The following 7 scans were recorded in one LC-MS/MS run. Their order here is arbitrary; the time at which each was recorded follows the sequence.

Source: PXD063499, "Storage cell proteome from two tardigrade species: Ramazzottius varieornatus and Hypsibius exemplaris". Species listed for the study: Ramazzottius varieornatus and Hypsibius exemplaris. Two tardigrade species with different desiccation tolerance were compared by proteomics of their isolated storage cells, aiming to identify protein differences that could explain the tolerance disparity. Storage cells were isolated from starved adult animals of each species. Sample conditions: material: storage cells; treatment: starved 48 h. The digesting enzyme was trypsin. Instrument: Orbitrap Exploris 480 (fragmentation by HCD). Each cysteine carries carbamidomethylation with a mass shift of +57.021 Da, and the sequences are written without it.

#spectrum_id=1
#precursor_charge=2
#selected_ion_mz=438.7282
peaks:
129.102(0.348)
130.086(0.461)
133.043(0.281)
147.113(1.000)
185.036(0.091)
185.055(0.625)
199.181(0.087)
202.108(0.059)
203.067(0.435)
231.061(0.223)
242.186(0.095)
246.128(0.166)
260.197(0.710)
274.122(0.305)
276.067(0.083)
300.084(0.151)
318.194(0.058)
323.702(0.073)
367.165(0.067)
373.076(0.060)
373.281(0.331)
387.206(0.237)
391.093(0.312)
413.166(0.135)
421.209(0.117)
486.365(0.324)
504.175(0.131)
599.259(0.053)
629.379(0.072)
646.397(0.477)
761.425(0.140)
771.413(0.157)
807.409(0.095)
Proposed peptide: DDCLLLK
How sure: very high
Alternative assignments: nothing close
Peaks accounted for: 147.113 = y1, 260.197 = y2, 373.281 = y3, 486.365 = y4, 646.397 = y5, 323.702 = y5++, 761.425 = y6, 231.061 = b2, 391.093 = b3, 504.175 = b4, 129.102 = y1-H2O, 130.086 = y1-NH3, 242.186 = y2-H2O, 203.067 = a2, 246.128 = internal CL-CO, 274.122 = internal CL, 276.067 = internal DC, 387.206 = internal CLL, 133.043 = immonium C(cam)
tR = 64.6 min

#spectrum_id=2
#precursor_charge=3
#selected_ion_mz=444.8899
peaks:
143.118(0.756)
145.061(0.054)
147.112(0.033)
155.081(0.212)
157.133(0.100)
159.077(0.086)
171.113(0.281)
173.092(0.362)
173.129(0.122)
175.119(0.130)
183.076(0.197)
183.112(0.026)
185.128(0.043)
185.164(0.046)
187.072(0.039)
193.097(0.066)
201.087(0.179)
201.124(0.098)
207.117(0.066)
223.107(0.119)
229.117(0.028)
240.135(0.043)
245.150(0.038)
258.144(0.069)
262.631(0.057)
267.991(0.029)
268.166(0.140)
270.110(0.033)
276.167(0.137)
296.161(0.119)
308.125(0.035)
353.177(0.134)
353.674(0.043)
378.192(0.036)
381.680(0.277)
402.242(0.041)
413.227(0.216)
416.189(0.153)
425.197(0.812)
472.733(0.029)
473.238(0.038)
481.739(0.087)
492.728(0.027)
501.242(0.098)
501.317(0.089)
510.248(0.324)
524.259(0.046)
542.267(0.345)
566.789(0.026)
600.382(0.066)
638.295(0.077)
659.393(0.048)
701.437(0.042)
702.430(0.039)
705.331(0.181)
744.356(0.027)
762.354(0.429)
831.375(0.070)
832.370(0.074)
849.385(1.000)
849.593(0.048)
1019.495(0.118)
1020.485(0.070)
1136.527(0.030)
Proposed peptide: EAIGLSGYEHTR
How sure: very high
Alternative assignments: nothing close
Peaks accounted for: 175.119 = y1, 276.167 = y2, 413.227 = y3, 207.117 = y3++, 542.267 = y4, 705.331 = y5, 762.354 = y6, 381.680 = y6++, 849.385 = y7, 425.197 = y7++, 481.739 = y8++, 1019.495 = y9, 510.248 = y9++, 566.789 = y10++, 201.087 = b2, 524.259 = y4-H2O, 262.631 = y4-H2O++, 831.375 = y7-H2O, 416.189 = y7-H2O++, 472.733 = y8-H2O++, 501.242 = y9-H2O++, 183.076 = b2-H2O, 296.161 = b3-H2O, 173.092 = a2, 143.118 = internal IG-CO, 145.061 = internal SG, 157.133 = internal AI-CO, 171.113 = internal IG, 173.129 = internal LS-CO, 183.112 = internal LS-H2O, 185.128 = internal AI, 201.124 = internal LS, 240.135 = internal GLS-H2O, 258.144 = internal GLS, 308.125 = internal SGY
tR = 47.7 min

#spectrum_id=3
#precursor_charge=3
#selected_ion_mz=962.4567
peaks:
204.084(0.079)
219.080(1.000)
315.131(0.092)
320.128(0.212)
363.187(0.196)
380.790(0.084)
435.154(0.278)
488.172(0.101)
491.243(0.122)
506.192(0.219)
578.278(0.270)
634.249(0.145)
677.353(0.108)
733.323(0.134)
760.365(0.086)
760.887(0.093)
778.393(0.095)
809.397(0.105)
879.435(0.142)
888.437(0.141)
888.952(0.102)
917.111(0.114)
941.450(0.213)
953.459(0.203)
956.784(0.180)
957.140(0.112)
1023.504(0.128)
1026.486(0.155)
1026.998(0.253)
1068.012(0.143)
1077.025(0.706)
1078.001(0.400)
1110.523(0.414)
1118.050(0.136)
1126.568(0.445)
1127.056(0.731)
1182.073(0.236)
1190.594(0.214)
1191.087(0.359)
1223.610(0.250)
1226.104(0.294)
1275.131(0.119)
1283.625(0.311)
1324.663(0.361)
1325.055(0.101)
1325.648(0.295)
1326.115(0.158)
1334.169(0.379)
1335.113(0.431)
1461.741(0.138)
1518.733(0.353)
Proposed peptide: M[Oxidation]ATDAQVTFESAVGHTISGSTTVSQSEK
How sure: very high
Alternative assignments: nothing close
Peaks accounted for: 363.187 = y3, 491.243 = y4, 578.278 = y5, 677.353 = y6, 778.393 = y7, 879.435 = y8, 1023.504 = y10, 1110.523 = y11, 1223.610 = y12, 1324.663 = y13, 1461.741 = y14, 1518.733 = y15, 809.397 = y16++, 888.437 = y18++, 1026.486 = y20++, 1077.025 = y21++, 1126.568 = y22++, 1190.594 = y23++, 1226.104 = y24++, 1283.625 = y25++, 219.080 = b2, 320.128 = b3, 435.154 = b4, 506.192 = b5, 634.249 = b6, 733.323 = b7, 1068.012 = y21-H2O++, 1118.050 = y22-NH3++, 1182.073 = y23-NH3++, 1325.648 = y26-NH3++, 488.172 = b5-H2O, 956.784 = parent-NH3+++, 315.131 = internal DAQ, 1191.087 = y23++ isotope
tR = 83.0 min

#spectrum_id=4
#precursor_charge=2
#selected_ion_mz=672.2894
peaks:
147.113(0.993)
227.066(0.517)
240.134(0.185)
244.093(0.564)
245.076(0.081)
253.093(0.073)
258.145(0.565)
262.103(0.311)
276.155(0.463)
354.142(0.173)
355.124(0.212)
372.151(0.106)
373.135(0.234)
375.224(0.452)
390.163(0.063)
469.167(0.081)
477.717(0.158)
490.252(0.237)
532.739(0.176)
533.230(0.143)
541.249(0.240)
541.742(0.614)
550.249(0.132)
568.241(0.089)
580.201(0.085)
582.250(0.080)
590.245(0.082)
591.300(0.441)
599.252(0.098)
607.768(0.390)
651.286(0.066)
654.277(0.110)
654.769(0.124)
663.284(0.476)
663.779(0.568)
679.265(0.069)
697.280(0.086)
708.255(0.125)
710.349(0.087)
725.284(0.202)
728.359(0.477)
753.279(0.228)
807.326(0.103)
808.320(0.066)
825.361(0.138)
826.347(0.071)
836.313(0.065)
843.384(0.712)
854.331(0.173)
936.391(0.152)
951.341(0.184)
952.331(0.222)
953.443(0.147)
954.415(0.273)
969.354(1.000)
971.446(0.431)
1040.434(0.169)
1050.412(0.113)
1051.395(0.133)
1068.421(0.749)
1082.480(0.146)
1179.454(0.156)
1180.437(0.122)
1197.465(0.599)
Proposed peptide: [Acetyl]-SDQQDHTDVEK
How sure: very high
Alternative assignments: nothing close
Peaks accounted for: 147.113 = y1, 276.155 = y2, 375.224 = y3, 490.252 = y4, 591.300 = y5, 728.359 = y6, 843.384 = y7, 971.446 = y8, 550.249 = y9++, 607.768 = y10++, 245.076 = b2, 373.135 = b3, 753.279 = b6, 854.331 = b7, 969.354 = b8, 1068.421 = b9, 1197.465 = b10, 258.145 = y2-H2O, 710.349 = y6-H2O, 954.415 = y8-NH3, 477.717 = y8-NH3++, 1082.480 = y9-NH3, 541.249 = y9-H2O++, 541.742 = y9-NH3++, 599.252 = y10-NH3++, 227.066 = b2-H2O, 355.124 = b3-H2O, 836.313 = b7-H2O, 951.341 = b8-H2O, 952.331 = b8-NH3, 1050.412 = b9-H2O, 1051.395 = b9-NH3, 1179.454 = b10-H2O, 1180.437 = b10-NH3, 725.284 = a6, 1040.434 = a9, 663.284 = parent-H2O++, 663.779 = parent-NH3++, 244.093 = internal DQ, 253.093 = internal DH, 354.142 = internal DHT, 372.151 = internal DQQ, 469.167 = internal DHTD
tR = 22.0 min

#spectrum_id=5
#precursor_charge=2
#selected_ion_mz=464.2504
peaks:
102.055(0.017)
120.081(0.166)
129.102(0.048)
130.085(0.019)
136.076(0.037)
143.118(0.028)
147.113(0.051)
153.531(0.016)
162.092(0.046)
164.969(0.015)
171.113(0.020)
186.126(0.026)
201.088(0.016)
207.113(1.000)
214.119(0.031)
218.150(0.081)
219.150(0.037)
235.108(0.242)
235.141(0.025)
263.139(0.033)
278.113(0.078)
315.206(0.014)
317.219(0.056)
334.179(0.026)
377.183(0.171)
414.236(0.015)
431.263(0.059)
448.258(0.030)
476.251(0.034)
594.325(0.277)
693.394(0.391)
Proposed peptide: SFVYNVAK
How sure: very high
Alternative assignments: nothing close
Peaks accounted for: 147.113 = y1, 218.150 = y2, 317.219 = y3, 431.263 = y4, 594.325 = y5, 693.394 = y6, 235.108 = b2, 334.179 = b3, 129.102 = y1-H2O, 130.085 = y1-NH3, 414.236 = y4-NH3, 207.113 = a2, 143.118 = internal VA-CO, 171.113 = internal VA, 186.126 = internal NV-CO, 214.119 = internal NV, 263.139 = internal VY, 278.113 = internal YN, 377.183 = internal VYN, 476.251 = internal VYNV, 120.081 = immonium F, 136.076 = immonium Y
tR = 52.1 min

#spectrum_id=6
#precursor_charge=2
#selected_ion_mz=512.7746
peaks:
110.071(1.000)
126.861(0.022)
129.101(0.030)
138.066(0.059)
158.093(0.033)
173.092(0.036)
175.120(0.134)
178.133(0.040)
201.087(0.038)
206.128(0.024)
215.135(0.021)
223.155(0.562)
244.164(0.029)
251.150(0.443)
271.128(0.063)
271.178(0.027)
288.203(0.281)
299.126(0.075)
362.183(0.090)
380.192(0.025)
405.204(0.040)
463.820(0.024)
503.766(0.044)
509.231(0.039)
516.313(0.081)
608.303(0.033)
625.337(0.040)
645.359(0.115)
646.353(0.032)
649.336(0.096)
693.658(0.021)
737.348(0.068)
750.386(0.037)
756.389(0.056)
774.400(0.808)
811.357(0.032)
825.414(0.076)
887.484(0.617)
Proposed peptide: HLEEVELR
How sure: very high
Alternative assignments: nothing close
Peaks accounted for: 175.120 = y1, 288.203 = y2, 516.313 = y4, 645.359 = y5, 774.400 = y6, 887.484 = y7, 251.150 = b2, 380.192 = b3, 509.231 = b4, 608.303 = b5, 737.348 = b6, 158.093 = y1-NH3, 271.178 = y2-NH3, 756.389 = y6-H2O, 362.183 = b3-H2O, 223.155 = a2, 503.766 = parent-H2O++, 110.071 = immonium H
tR = 38.9 min

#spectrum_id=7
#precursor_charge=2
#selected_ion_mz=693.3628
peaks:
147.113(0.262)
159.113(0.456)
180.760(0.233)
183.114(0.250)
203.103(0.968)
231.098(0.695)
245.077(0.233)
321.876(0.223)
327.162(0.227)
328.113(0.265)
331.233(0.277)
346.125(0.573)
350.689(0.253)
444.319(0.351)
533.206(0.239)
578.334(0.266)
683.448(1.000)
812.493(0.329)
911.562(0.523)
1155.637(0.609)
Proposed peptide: TEDEVEPAAILAK
How sure: very high
Alternative assignments: nothing close
Peaks accounted for: 147.113 = y1, 331.233 = y3, 444.319 = y4, 683.448 = y7, 812.493 = y8, 911.562 = y9, 1155.637 = y11, 231.098 = b2, 346.125 = b3, 328.113 = b3-H2O, 203.103 = a2, 245.077 = internal ED
tR = 71.1 min